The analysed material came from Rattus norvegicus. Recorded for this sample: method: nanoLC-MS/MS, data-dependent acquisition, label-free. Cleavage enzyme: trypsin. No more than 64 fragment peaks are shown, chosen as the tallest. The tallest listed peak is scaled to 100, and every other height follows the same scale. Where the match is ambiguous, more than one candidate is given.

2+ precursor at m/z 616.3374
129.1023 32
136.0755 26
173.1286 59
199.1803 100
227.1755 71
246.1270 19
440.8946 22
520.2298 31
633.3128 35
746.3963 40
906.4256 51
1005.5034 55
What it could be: {"ILVC(+57.02)LLQGC(+57.02)R": 0.99}
Modifications: carbamidomethylation on C4 and carbamidomethylation on C9; Formula: C52H94N16O14S2; Mass error: +2.1 ppm; Explained intensity: 71%; Backbone bonds with an ion: 5 of 9; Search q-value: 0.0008; Taxon: Rattus norvegicus; Measured neutral mass: 1230.660 Da; Residues whose order the peaks leave open: Q7-R10
Assignments:
  199.18 a2+
  227.18 b2+
  520.23 y4+
  633.31 y5+
  746.40 y6+
  906.43 y7+
  1005.50 y8+